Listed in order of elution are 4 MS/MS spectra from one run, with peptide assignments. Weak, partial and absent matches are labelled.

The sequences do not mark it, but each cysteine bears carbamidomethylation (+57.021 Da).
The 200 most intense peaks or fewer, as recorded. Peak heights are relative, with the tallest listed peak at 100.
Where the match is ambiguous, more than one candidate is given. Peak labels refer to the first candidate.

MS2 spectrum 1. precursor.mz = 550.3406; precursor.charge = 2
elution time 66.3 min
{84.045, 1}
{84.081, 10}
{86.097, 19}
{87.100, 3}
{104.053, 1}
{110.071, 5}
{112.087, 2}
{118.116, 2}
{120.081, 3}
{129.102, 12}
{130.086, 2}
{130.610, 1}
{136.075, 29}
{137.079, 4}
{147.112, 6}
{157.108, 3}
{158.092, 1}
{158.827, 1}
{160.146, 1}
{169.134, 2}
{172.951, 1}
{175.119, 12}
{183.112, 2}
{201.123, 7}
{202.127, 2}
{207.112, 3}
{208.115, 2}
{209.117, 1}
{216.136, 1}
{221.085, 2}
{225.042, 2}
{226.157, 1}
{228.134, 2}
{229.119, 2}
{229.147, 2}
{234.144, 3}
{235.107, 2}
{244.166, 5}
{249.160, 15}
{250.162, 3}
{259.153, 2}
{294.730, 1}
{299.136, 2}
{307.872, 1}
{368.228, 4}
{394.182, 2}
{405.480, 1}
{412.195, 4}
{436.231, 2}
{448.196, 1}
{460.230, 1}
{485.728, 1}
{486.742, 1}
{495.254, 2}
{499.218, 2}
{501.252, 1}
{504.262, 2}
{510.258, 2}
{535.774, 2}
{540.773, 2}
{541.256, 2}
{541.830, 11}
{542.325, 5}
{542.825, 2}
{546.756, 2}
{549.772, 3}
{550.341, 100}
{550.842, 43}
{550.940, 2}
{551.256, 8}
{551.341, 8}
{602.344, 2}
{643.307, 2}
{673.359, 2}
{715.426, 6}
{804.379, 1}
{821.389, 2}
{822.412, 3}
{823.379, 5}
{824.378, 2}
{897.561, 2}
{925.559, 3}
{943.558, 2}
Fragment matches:
550.341	precursor++
550.842	precursor++ M+1
86.097	immonium L/I
175.119	y1+
541.830	precursor-NH3++
551.341	precursor++ M+2
715.426	b6+
368.228	y3-NH3+
157.108	y1-H2O+
120.081	immonium F
925.559	b8+
87.100	immonium L/I M+1
602.344	b5+
897.561	a8+
112.087	immonium R-NH3
943.558	y8+
84.045	immonium Q-NH3
158.092	y1-NH3+
Peptide candidates:
  RFQAVLPLR | high, 98%
Mods: none; Error: +0.4 ppm; Bonds covered: 4 of 8

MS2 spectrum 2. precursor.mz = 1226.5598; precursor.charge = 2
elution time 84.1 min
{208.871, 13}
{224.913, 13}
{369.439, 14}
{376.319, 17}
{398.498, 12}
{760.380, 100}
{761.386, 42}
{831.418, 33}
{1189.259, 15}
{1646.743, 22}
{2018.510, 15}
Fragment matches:
760.380	y7+
761.386	y7+ M+1
831.418	y8+
1646.743	y17+
Peptide candidates:
  EDIDSFVNGGASQETAAPQETASK | low, 60%

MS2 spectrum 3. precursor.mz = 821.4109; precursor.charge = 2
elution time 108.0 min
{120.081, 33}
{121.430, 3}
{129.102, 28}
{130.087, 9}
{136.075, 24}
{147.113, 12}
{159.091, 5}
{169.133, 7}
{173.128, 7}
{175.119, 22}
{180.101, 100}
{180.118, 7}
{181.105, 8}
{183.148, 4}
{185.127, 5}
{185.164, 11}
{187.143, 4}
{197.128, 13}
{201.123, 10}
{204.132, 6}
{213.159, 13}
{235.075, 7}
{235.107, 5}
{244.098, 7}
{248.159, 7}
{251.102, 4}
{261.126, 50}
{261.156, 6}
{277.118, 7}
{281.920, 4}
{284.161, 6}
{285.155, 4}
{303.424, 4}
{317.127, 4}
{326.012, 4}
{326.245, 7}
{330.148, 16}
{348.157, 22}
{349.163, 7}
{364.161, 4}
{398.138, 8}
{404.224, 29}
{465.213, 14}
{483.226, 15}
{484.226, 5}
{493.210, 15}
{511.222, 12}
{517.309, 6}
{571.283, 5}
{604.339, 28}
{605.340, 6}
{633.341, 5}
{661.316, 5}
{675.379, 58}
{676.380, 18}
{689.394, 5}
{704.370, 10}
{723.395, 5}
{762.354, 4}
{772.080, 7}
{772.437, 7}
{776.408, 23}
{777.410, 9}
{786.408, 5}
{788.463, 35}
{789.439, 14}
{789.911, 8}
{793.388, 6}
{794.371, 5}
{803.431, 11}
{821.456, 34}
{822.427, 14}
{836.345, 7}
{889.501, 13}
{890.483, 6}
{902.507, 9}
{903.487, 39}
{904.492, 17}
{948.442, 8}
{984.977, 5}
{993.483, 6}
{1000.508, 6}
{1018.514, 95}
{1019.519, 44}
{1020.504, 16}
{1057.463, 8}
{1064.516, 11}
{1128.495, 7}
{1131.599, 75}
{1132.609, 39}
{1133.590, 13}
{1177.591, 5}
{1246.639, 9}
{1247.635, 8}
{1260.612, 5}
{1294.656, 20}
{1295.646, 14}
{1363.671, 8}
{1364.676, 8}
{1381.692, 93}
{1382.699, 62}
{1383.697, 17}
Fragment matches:
1018.514	y10+
1381.692	y13+
1131.599	y11+
1382.699	y13+ M+1
675.379	y7+
261.126	b2+
1019.519	y10+ M+1
1132.609	y11+ M+1
903.487	y9+
788.463	y8+
404.224	y4+
604.339	y6+
136.075	immonium Y
175.119	y1+
348.157	b3+
1294.656	y12+
676.380	y7+ M+1
1383.697	y13+ M+2
904.492	y9+ M+1
330.148	b3-H2O+
493.210	b4-H2O+
483.226	a4+
197.128	b2-CH4SO+
511.222	b4+
201.123	internal-SI
398.138	internal-M[Oxidation]SY
1364.676	y13-NH3+
1363.671	y13-H2O+
349.163	b3+ M+1
173.128	internal-SI-CO
836.345	b7-H2O+
235.075	internal-M[Oxidation]S
605.340	y6+ M+1
284.161	b3-CH4SO+
1000.508	y10-H2O+
517.309	y5+
185.127	internal-IA
484.226	a4+ M+1
251.102	internal-SY
Peptide candidates:
  LM[Oxidation]SYIDDIASISAAR | high, 99%
Mods: oxidation on M2; Error: -0.4 ppm; Bonds covered: 11 of 14

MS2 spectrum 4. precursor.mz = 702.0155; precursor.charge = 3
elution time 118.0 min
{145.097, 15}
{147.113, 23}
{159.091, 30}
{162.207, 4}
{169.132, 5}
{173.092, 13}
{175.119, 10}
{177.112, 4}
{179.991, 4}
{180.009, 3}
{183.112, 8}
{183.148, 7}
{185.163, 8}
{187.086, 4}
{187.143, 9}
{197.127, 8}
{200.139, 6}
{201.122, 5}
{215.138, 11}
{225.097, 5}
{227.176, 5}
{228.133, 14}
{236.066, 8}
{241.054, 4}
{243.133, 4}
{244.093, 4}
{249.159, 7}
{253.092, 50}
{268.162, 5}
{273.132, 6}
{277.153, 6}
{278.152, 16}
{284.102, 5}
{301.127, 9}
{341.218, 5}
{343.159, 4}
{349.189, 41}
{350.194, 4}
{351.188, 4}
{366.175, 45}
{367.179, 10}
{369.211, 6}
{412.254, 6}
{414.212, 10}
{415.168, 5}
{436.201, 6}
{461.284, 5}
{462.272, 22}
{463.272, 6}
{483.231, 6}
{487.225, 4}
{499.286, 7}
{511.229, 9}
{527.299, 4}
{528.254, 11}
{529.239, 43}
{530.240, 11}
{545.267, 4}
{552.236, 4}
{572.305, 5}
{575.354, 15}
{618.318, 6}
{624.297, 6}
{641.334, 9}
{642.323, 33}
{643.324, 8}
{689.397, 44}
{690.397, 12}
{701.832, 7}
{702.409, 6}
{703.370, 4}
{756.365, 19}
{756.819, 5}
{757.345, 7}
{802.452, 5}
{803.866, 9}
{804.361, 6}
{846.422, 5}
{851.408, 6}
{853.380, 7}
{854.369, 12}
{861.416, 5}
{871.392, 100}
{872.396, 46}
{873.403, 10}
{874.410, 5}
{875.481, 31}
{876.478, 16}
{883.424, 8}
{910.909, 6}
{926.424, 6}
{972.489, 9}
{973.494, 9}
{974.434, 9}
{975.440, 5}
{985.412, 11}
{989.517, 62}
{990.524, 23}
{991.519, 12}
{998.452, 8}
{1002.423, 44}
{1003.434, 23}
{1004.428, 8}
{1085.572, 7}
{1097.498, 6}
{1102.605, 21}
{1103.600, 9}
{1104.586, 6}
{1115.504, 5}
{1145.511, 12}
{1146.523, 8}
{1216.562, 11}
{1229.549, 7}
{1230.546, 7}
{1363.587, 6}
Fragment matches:
871.392	b7+
989.517	y8+
253.092	b2+
872.396	b7+ M+1
366.175	b3+
689.397	y6+
1002.423	b8+
529.239	b4+
349.189	y3+
642.323	b5+
875.481	y7+
159.091	immonium W
1003.434	b8+ M+1
147.113	y1+
990.524	y8+ M+1
462.272	y4+
1102.605	y9+
756.365	b6+
876.478	y7+ M+1
278.152	y2+
575.354	y5+
228.133	internal-LN
991.519	y8+ M+2
690.397	y6+ M+1
854.369	b7-NH3+
530.240	b4+ M+1
528.254	internal-LNWN
985.412	b8-NH3+
367.179	b3+ M+1
414.212	internal-HLY
873.403	b7+ M+2
301.127	internal-NW
511.229	b4-H2O+
974.434	a8+
1103.600	y9+ M+1
972.489	y8-NH3+
973.494	y8-NH3+ M+1
643.324	b5+ M+1
853.380	b7-H2O+
1230.546	b10+ M+1
1229.549	b10+
249.159	internal-LY-CO
1085.572	y9-NH3+
436.201	b7++
273.132	internal-NW-CO
463.272	y4+ M+1
200.139	internal-LN-CO
277.153	internal-LY
1097.498	b9-H2O+
412.254	internal-NLIA
227.176	internal-LI
861.416	y14-NH3++
1115.504	b9+
975.440	a8+ M+1
874.410	b7+ M+3
225.097	a2+
756.819	b12-NH3++
341.218	internal-NLI
415.168	internal-NWN
343.159	internal-LND
350.194	y3+ M+1
527.299	internal-HLYL
Peptide candidates:
  DHLYLNDMLNWNLIAMK | high, 99%
Mods: none; Error: -1.7 ppm; Bonds covered: 15 of 16

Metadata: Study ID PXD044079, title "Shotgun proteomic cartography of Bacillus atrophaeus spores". Sampled organism(s): Bacillus atrophaeus ATCC 9372. The sample: strain: ATCC 9372; material: spores; extract: SDS-PAGE single band, trypsin digest. Digestion protease: trypsin. Data acquired on Q Exactive HF.